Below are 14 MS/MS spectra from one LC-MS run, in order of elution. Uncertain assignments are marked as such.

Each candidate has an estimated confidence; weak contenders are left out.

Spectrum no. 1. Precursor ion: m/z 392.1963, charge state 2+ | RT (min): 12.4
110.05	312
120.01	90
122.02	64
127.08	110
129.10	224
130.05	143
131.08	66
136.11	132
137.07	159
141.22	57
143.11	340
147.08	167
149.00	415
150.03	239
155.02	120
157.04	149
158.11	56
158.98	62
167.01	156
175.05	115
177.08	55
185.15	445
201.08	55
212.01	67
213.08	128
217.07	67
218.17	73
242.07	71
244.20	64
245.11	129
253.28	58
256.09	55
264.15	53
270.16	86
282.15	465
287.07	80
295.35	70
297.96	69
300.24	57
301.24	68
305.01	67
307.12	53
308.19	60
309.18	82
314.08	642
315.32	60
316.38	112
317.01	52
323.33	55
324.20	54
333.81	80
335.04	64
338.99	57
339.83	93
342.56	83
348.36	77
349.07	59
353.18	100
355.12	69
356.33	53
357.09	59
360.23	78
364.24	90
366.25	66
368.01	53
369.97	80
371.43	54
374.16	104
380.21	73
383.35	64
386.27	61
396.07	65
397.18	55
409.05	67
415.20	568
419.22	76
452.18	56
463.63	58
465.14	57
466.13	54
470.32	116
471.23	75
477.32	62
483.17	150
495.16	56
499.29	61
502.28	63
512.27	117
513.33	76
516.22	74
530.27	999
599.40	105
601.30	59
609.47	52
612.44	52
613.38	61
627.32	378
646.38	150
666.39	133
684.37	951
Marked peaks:
- 185.15: y1+
- 415.20: y3+
- 530.27: y4+
- 627.32: y5+
- 684.37: y6+
- 157.04: b2+
- 470.32: b5+
- 599.40: b6+
- 512.27: y4-H2O+
- 129.10: a2+
- 314.08: y2+ or y5++
Proposed sequence: VGPDTER(+10)
Chance of being right: 99%
Mods: a heavy SILAC label on R7 | Mass error: -2.2 ppm | Cleavages seen: 6 of 6 | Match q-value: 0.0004 | Precursor neutral mass: 782.378 Da

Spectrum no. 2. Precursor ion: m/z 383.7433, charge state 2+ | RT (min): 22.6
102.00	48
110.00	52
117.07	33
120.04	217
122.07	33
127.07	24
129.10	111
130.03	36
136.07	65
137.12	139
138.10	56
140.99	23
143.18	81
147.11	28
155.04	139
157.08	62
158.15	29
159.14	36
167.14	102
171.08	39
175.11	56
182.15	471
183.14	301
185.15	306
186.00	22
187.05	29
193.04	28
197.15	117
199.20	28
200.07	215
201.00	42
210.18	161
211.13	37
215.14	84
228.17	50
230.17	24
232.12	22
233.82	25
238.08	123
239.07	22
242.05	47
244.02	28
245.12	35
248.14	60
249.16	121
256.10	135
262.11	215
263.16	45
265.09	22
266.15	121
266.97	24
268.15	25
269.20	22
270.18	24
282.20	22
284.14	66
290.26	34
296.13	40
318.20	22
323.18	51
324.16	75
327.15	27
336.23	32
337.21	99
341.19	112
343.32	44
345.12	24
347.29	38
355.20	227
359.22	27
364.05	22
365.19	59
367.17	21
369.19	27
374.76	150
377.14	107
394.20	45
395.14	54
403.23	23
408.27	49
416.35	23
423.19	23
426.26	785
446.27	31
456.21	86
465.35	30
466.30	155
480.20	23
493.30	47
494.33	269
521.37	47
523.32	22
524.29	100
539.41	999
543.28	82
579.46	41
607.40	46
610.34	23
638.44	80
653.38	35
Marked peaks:
- 185.15: y1+
- 256.10: y2+
- 355.20: y3+
- 426.26: y4+
- 539.41: y5+
- 638.44: y6+
- 228.17: b2+
- 341.19: b3+
- 167.14: y1-H2O+
- 238.08: y2-H2O+
- 337.21: y3-H2O+
- 210.18: b2-H2O+
- 323.18: b3-H2O+
- 324.16: b3-NH3+
- 394.20: b4-H2O+
- 493.30: b5-H2O+
- 494.33: b5-NH3+
- 200.07: a2+
- 374.76: precursor-H2O++
Proposed sequence: QVIAVAR(+10)
Chance of being right: 99%
Mods: a heavy SILAC label on R7 | Mass error: -2.1 ppm | Cleavages seen: 6 of 6 | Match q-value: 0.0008 | Precursor neutral mass: 765.472 Da

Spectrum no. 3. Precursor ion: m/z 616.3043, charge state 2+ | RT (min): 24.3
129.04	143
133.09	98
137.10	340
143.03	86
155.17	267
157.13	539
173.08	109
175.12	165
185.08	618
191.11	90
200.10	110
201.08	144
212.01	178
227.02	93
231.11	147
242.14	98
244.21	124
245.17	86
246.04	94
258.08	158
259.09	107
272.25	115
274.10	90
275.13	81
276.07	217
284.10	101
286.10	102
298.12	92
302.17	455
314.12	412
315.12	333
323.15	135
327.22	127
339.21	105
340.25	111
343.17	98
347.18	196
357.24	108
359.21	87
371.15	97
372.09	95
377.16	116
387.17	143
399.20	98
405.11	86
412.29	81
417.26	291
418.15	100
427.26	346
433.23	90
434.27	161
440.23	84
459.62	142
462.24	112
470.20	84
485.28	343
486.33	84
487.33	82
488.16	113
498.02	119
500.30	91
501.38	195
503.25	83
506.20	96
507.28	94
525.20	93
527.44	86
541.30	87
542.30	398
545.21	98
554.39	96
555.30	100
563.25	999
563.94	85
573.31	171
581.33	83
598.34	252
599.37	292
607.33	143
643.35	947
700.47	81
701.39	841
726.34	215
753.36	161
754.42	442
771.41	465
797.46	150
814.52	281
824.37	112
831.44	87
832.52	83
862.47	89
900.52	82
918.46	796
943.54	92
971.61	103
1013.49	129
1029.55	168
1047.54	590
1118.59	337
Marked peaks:
- 155.17: y1+
- 340.25: y3+
- 427.26: y4+
- 542.30: y5+
- 643.35: y6+
- 771.41: y7+
- 918.46: y8+
- 1047.54: y9+
- 1118.59: y10+
- 185.08: b2+
- 314.12: b3+
- 137.10: y1-H2O+
- 753.36: y7-H2O+
- 754.42: y7-NH3+
- 157.13: a2+
- 433.23: a4+
- 607.33: precursor-H2O++
Proposed sequence: LAEFQTDSQGK(+8)
Chance of being right: 99%
Mods: a heavy SILAC label on K11 | Mass error: -2.5 ppm | Cleavages seen: 9 of 10 | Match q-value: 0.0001 | Precursor neutral mass: 1230.594 Da

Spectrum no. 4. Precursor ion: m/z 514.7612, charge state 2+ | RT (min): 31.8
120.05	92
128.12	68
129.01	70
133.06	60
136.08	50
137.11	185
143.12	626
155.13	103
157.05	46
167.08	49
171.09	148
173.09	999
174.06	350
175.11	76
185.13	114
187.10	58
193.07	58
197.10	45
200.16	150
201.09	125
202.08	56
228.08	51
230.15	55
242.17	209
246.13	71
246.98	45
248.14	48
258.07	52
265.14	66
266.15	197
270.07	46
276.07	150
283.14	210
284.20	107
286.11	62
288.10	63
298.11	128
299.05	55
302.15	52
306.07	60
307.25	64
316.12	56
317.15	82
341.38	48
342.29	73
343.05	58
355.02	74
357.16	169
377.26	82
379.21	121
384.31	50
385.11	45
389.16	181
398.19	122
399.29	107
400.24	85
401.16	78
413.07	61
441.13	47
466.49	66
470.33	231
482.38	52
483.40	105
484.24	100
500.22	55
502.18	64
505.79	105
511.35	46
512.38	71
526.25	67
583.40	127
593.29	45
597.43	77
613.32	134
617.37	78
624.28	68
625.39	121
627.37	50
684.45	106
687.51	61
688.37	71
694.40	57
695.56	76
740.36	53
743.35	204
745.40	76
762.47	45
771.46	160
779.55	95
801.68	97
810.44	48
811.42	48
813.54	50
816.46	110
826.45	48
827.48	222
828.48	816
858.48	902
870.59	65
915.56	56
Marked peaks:
- 155.13: y1+
- 242.17: y2+
- 357.16: y3+
- 470.33: y4+
- 583.40: y5+
- 743.35: y6+
- 858.48: y7+
- 171.09: b2+
- 286.11: b3+
- 137.11: y1-H2O+
- 143.12: a2+
- 258.07: a3+
- 505.79: precursor-H2O++
Proposed sequence: AVDC(cam)LLDSK(+8)
Chance of being right: 99%
Mods: carbamidomethylation on C4 and a heavy SILAC label on K9 | Mass error: -2.0 ppm | Cleavages seen: 7 of 8 | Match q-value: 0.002 | Precursor neutral mass: 1027.508 Da

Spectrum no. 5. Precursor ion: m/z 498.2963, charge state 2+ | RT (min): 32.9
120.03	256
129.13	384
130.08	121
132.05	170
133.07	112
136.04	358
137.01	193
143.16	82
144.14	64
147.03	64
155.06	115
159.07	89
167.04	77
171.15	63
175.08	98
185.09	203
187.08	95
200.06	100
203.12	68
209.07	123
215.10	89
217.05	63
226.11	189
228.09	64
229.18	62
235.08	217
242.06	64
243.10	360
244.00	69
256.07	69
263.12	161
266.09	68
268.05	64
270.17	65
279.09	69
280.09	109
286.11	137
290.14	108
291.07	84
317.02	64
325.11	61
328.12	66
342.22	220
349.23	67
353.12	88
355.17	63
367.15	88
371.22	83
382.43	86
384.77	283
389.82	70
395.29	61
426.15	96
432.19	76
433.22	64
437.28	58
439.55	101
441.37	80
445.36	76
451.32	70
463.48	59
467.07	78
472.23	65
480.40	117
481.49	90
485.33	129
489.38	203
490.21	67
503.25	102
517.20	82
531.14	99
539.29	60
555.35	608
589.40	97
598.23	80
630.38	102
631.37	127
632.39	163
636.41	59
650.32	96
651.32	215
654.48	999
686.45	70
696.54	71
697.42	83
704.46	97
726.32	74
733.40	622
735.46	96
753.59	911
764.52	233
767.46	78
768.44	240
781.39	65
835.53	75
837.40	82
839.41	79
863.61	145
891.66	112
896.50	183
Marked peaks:
- 185.09: y1+
- 286.11: y2+
- 555.35: y5+
- 654.48: y6+
- 753.59: y7+
- 243.10: b2+
- 342.22: b3+
- 167.04: y1-H2O+
- 636.41: y6-H2O+
- 226.11: b2-NH3+
- 325.11: b3-NH3+
- 215.10: a2+
- 441.37: b4+ or y8++
- 480.40: b5-H2O+ or y4-H2O+
- 489.38: precursor-H2O++
Proposed sequence: NQVVGLVTR(+10)
Chance of being right: 99%
Mods: a heavy SILAC label on R9 | Mass error: -1.9 ppm | Cleavages seen: 5 of 8 | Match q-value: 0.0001 | Precursor neutral mass: 994.578 Da

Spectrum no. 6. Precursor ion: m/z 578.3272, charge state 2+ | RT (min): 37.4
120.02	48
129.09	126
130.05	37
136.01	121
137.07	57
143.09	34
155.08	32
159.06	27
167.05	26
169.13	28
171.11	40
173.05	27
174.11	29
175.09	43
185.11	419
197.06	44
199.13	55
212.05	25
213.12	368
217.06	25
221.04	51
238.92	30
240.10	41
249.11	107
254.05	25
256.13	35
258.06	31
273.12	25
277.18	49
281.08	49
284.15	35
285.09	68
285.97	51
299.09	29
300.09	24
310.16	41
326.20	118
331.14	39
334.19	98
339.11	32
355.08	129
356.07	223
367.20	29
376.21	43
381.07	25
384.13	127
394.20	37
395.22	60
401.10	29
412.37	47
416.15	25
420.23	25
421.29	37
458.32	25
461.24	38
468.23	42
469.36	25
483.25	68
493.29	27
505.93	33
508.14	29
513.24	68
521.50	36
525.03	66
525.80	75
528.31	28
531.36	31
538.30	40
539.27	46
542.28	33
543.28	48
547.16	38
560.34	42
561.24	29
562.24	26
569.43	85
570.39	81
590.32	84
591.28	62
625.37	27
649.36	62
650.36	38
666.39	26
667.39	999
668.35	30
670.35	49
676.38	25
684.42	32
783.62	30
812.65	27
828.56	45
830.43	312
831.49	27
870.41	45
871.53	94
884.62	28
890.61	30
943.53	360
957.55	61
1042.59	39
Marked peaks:
- 155.08: y1+
- 284.15: y2+
- 412.37: y3+
- 483.25: y4+
- 667.39: y6+
- 334.19: y6++
- 830.43: y7+
- 943.53: y8+
- 1042.59: y9+
- 213.12: b2+
- 326.20: b3+
- 394.20: y3-H2O+
- 395.22: y3-NH3+
- 649.36: y6-H2O+
- 185.11: a2+
- 569.43: precursor-H2O++
- 136.01: immonium Y
- 668.35: y6+ isotope
- 831.49: y7+ isotope
Proposed sequence: LVLYPSAQEK(+8)
Chance of being right: 99%
Mods: a heavy SILAC label on K10 | Mass error: -2.4 ppm | Cleavages seen: 8 of 9 | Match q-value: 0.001 | Precursor neutral mass: 1154.640 Da

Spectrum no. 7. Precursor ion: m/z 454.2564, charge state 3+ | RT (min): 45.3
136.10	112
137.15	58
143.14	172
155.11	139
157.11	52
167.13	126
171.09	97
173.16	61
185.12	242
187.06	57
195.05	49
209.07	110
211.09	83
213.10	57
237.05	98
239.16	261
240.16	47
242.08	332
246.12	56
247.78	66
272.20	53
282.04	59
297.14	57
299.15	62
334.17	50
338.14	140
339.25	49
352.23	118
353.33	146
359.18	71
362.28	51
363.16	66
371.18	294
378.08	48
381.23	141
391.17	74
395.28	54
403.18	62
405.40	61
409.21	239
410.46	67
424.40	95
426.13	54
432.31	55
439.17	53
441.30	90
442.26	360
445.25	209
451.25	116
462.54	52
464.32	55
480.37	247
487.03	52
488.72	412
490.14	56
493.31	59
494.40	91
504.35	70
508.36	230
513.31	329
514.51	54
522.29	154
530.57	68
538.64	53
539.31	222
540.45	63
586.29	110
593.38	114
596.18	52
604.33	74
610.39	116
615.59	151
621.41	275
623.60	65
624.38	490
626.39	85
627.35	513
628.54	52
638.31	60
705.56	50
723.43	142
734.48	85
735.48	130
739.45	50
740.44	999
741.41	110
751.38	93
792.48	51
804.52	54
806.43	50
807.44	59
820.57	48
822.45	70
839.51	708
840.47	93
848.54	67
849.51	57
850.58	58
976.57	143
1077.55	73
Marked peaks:
- 185.12: y1+
- 242.08: y2+
- 371.18: y3+
- 442.26: y4+
- 513.31: y5+
- 627.35: y6+
- 740.44: y7+
- 839.51: y8+
- 976.57: y9+
- 488.72: y9++
- 1077.55: y10+
- 539.31: y10++
- 624.38: y12++
- 171.09: b2+
- 522.29: b5+
- 621.41: b6+
- 734.48: b7+
- 848.54: b8+
- 167.13: y1-H2O+
- 723.43: y7-NH3+
- 504.35: b5-H2O+
- 143.14: a2+
- 628.54: y6+ isotope
- 741.41: y7+ isotope
- 840.47: y8+ isotope
Proposed sequence: LGITHVLNAAEGR(+10)
Chance of being right: 99%
Mods: a heavy SILAC label on R13 | Mass error: -1.8 ppm | Cleavages seen: 12 of 12 | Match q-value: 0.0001 | Precursor neutral mass: 1359.747 Da

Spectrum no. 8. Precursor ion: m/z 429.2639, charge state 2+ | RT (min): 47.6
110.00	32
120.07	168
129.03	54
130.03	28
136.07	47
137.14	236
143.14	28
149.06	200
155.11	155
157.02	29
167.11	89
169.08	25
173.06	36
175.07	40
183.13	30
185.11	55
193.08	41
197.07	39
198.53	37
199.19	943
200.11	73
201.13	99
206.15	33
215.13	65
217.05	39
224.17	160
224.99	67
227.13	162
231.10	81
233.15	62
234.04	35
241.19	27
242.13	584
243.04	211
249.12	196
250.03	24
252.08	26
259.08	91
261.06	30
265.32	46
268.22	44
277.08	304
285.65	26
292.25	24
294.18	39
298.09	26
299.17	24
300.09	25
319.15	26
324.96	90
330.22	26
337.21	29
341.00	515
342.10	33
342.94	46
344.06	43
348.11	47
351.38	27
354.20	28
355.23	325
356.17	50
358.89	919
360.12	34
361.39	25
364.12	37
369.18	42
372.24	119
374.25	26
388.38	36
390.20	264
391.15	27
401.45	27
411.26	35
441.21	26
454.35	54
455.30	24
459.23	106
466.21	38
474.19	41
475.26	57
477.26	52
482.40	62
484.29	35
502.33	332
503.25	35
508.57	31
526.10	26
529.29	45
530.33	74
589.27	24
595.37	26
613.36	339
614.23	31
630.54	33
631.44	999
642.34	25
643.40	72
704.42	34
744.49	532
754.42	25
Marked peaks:
- 155.11: y1+
- 242.13: y2+
- 355.23: y3+
- 502.33: y4+
- 631.44: y5+
- 744.49: y6+
- 227.13: b2+
- 137.14: y1-H2O+
- 224.17: y2-H2O+
- 337.21: y3-H2O+
- 484.29: y4-H2O+
- 199.19: a2+
- 120.07: immonium F
Proposed sequence: LIEFLSK(+8)
Chance of being right: 99%
Mods: a heavy SILAC label on K7 | Mass error: -2.0 ppm | Cleavages seen: 6 of 6 | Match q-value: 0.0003 | Precursor neutral mass: 856.513 Da

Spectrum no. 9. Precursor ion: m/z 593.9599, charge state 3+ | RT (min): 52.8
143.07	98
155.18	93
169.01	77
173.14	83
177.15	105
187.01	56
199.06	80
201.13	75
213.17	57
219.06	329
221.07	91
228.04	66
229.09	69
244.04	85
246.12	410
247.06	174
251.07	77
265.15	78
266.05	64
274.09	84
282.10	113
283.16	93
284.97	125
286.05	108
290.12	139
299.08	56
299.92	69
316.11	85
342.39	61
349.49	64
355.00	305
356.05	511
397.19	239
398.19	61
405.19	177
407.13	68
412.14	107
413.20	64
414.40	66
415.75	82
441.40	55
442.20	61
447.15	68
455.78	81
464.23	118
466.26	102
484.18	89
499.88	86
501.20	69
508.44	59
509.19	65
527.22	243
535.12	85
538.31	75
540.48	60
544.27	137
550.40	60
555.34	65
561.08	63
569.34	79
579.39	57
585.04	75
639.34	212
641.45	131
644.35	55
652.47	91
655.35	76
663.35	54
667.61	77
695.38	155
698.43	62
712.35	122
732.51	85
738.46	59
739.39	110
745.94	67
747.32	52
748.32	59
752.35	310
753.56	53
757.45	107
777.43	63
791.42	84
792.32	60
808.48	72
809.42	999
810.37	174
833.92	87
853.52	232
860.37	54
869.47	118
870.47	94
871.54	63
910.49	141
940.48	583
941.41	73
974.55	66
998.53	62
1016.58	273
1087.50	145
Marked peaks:
- 155.18: y1+
- 527.22: y4+
- 641.45: y5+
- 712.35: y6+
- 809.42: y7+
- 405.19: y7++
- 910.49: y8+
- 455.78: y8++
- 274.09: b2+
- 442.20: b4+
- 555.34: b5+
- 757.45: b7+
- 535.12: b10++
- 695.38: y6-NH3+
- 791.42: y7-H2O+
- 739.39: b7-H2O+
- 246.12: a2+
Proposed sequence: C(cam)IPALDSLTPANEDQK(+8)
Chance of being right: 99%
Mods: carbamidomethylation on C1 and a heavy SILAC label on K16 | Mass error: -1.2 ppm | Cleavages seen: 10 of 15 | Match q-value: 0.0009 | Precursor neutral mass: 1778.858 Da

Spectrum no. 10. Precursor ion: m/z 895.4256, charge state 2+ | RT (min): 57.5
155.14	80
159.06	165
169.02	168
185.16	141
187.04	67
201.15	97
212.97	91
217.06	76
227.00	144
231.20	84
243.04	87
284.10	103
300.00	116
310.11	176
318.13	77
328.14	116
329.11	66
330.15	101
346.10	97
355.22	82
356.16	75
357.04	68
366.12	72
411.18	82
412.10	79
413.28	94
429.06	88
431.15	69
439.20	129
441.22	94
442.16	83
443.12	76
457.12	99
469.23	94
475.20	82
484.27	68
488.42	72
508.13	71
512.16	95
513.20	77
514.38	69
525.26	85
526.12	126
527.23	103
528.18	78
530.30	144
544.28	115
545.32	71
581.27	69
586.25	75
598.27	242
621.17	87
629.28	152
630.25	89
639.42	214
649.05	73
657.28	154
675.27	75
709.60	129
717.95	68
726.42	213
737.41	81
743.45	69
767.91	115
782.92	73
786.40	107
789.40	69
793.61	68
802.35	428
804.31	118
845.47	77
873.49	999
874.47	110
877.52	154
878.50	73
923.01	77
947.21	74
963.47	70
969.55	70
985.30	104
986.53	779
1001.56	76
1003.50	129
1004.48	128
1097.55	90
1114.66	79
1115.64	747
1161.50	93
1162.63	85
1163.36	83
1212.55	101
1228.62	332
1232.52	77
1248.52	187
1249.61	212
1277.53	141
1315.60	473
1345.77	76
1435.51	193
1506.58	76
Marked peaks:
- 185.16: y1+
- 355.22: y3+
- 484.27: y4+
- 598.27: y5+
- 726.42: y6+
- 873.49: y7+
- 986.53: y8+
- 1115.64: y9+
- 1228.62: y10+
- 1315.60: y11+
- 346.10: b3+
- 475.20: b4+
- 675.27: b6+
- 804.31: b7+
- 1435.51: b12+
- 581.27: y5-NH3+
- 969.55: y8-NH3+
- 1097.55: y9-H2O+
- 227.00: b2-H2O+
- 328.14: b3-H2O+
- 457.12: b4-H2O+
- 544.28: b5-H2O+
- 657.28: b6-H2O+
- 786.40: b7-H2O+
- 217.06: a2+
- 318.13: a3+
- 874.47: y7+ isotope
Proposed sequence: EDTESLEIFQNEVAR(+10)
Chance of being right: 99%
Mods: a heavy SILAC label on R15 | Mass error: -2.2 ppm | Cleavages seen: 11 of 14 | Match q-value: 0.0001 | Precursor neutral mass: 1788.837 Da

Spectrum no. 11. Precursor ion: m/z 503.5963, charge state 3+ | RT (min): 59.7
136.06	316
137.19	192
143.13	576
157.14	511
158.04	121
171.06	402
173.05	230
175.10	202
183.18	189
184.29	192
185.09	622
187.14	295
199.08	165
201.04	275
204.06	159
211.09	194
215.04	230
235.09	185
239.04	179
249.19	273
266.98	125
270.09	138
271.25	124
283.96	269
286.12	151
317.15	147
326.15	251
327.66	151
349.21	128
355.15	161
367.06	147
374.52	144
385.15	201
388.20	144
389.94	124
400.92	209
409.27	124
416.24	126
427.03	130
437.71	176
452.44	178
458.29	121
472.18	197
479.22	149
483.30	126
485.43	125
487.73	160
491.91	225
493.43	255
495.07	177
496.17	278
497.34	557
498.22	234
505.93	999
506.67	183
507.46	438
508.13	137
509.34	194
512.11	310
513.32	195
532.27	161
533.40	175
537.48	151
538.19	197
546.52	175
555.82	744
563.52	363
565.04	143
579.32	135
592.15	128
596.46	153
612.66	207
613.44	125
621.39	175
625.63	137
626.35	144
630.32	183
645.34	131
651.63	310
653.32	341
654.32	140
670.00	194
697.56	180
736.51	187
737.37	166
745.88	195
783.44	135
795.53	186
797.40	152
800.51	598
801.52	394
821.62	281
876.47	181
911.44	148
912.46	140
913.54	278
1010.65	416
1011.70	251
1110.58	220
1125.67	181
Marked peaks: none
Proposed sequence: unknown
Precursor neutral mass: 1507.767 Da

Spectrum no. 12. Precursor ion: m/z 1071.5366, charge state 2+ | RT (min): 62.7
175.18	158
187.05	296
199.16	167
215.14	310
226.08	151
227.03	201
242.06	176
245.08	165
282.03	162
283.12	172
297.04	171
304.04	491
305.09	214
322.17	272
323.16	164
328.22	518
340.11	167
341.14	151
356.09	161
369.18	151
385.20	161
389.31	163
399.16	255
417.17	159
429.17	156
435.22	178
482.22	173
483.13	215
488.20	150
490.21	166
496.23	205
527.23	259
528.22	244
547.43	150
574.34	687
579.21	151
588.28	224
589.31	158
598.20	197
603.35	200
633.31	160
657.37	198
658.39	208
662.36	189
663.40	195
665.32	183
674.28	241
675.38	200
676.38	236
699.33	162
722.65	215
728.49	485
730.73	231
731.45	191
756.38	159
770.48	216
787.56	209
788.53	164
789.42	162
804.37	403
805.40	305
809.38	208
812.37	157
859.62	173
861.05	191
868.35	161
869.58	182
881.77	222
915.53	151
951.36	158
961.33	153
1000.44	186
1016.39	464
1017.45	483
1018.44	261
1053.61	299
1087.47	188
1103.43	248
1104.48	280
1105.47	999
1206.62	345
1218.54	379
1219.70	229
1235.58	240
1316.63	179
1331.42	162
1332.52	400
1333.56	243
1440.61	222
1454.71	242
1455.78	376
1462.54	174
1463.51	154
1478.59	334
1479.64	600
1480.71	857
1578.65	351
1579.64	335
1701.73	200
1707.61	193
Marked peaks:
- 389.31: y3+
- 490.21: y4+
- 603.35: y5+
- 951.36: y8+
- 1105.47: y10+
- 1206.62: y11+
- 1440.61: y13+
- 1701.73: y15+
- 215.14: b2+
- 328.22: b3+
- 187.05: a2+
- 674.28: a6+
Proposed sequence: TIIITC(cam)SFTPGSC(cam)TLTAYK(+8)
Chance of being right: 90%
Mods: carbamidomethylation on C6, carbamidomethylation on C13 and a heavy SILAC label on K19 | Mass error: -1.9 ppm | Cleavages seen: 10 of 18 | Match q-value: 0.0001 | Precursor neutral mass: 2141.059 Da

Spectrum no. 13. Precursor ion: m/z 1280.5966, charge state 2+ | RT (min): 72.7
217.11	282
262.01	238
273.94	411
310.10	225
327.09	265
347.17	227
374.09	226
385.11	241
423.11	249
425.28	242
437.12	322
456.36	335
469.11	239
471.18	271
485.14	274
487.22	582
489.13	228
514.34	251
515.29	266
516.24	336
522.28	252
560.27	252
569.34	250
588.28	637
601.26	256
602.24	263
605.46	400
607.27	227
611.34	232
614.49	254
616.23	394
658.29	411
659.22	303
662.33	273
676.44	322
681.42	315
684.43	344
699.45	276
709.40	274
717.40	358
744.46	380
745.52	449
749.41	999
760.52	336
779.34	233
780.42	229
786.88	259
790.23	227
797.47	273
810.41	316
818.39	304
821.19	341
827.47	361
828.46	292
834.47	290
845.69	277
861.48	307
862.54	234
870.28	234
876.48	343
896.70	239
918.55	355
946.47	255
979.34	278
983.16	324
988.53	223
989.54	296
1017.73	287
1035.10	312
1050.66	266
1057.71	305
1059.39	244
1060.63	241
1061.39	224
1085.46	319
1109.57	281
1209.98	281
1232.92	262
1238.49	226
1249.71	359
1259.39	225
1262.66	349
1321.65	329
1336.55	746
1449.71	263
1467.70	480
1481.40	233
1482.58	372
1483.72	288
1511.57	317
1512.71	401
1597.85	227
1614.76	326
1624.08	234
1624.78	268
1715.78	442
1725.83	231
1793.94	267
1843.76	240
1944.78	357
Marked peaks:
- 749.41: y6+
- 1249.71: y10+
- 1336.55: y11+
- 1467.70: y12+
- 1614.76: y13+
- 1715.78: y14+
- 1843.76: y15+
- 1944.78: y16+
- 374.09: b3+
- 616.23: b5+
- 717.40: b6+
- 946.47: b8+
- 1449.71: y12-H2O+
- 485.14: b4-H2O+
- 699.45: b6-H2O+
- 827.47: b7-H2O+
- 1793.94: b15-H2O+
- 217.11: a2+
Proposed sequence: FPEELTQTFMSC(cam)NLITGMFQR(+10)
Chance of being right: 98%
Mods: carbamidomethylation on C12 and a heavy SILAC label on R21 | Mass error: -1.9 ppm | Cleavages seen: 9 of 20 | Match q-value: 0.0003 | Precursor neutral mass: 2559.179 Da

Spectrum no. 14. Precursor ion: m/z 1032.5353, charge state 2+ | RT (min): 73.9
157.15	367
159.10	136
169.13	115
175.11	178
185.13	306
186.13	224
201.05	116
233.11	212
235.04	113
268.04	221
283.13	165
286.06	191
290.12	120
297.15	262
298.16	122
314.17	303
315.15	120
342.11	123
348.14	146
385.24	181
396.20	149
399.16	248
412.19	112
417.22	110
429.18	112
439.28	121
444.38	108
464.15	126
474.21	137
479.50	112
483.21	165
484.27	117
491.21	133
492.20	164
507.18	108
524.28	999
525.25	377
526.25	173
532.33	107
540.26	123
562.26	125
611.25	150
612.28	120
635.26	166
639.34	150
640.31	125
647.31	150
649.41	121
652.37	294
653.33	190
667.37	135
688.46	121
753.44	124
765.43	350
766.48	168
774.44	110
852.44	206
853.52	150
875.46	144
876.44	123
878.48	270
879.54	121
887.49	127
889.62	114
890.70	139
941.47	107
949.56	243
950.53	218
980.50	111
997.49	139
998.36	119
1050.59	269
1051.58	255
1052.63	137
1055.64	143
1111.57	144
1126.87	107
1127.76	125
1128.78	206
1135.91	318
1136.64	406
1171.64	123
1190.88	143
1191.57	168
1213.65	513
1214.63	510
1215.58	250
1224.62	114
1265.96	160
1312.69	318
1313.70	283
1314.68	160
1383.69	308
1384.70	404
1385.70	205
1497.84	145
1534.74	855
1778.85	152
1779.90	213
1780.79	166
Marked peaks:
- 185.13: y1+
- 385.24: y3+
- 649.41: y5+
- 1111.57: y8+
- 1224.62: y9+
- 1534.74: y12+
- 417.22: b4+
- 1778.85: b15+
- 399.16: b4-H2O+
- 286.06: y2+ or b3-H2O+
- 159.10: immonium W
Proposed sequence: DTSLIPNVLWFEYTVTR(+10)
Chance of being right: 50%
Lower-ranked matches: anything else (prob. 50%)
Precursor neutral mass: 2063.056 Da

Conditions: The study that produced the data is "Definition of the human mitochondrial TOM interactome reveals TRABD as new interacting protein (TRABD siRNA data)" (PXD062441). The sample under study is from Homo sapiens. SILAC-labelled HEK293 Flp-In T-REx cells, siRNA knockdown for 72 h, equal lysate amounts mixed, urea lysis, reduction/alkylation, tryptic in-solution digestion; Vanquish Neo UHPLC coupled to Orbitrap Ascend Tribrid. Sample details: strain: HEK293 Flp-In T-REx; material: whole cell lysate; medium: SILAC DMEM high glucose with 10% dialyzed FBS; time: 72 h after siRNA transfection; silac mix: TRABD siRNA versus non-targeting siRNA. The protein sample was treated with trypsin for digestion. Run on Orbitrap Ascend, fragmented with HCD. Expect fragment mass errors of up to 0.5 m/z.